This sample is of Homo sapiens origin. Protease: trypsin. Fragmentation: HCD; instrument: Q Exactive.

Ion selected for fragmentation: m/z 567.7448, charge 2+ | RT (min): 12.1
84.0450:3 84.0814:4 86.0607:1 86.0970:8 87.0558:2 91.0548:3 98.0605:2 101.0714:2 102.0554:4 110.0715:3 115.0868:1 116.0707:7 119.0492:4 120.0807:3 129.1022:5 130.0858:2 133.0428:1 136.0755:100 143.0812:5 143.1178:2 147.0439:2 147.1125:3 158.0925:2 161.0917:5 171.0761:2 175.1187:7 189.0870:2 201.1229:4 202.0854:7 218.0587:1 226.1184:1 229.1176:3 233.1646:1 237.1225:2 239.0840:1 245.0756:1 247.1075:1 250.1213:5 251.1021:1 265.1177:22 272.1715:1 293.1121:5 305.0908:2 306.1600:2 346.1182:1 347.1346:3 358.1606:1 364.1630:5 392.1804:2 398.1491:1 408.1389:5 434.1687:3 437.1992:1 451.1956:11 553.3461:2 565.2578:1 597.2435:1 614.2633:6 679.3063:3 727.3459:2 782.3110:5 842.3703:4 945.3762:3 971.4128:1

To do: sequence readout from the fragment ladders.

Precursor record: m/z 567.7448 | charge 2+ | neutral mass 1133.475 Da.

Take water plus a proton (19.018) as the start and read the y series from the C-terminus:
y1 147.1125: +128.0947 = K
y2 250.1213: +103.0088 = C
y3 364.1630: +114.0417 = N
y4 451.1956: +87.0326 = S
y5 614.2633: +163.0677 = Y
y6 727.3459: +113.0826 = L/I
y7 842.3703: +115.0244 = D
y8 971.4128: +129.0425 = E
Last y ion to whole peptide (MH+): 163.07 = Y

From a start of one proton (1.007), the b ions read from the N-terminal end:
b2 293.1121: +292.1048 = a gap that fits E + Y (order open)
b3 408.1389: +115.0268 = D

The matched peptide reads YEDLYSNCK and has a calculated mass of 1133.470 Da. The steps do not tell L from I, so the letters chosen there are not shown by the ladders.

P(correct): 0.99
Explained peaks: 84.0450: immonium E-H2O; 84.0814: immonium K-NH3; 86.0970: immonium L/I; 87.0558: immonium N; 102.0554: immonium E; 129.1022: y1-H2O; 130.0858: y1-NH3; 136.0755: immonium Y; 147.1125: y1; 201.1229: int(DL-CO); 218.0587: int(NC); 229.1176: int(DL); 245.0756: int(ED); 250.1213: y2; 251.1021: int(YS); 265.1177: a2; 293.1121: b2; 305.0908: int(SNC); 347.1346: y3-NH3; 358.1606: int(EDL); 364.1630: y3; 392.1804: int(DLY); 408.1389: b3; 434.1687: y4-NH3; 451.1956: y4; 614.2633: y5; 727.3459: y6; 842.3703: y7; 971.4128: y8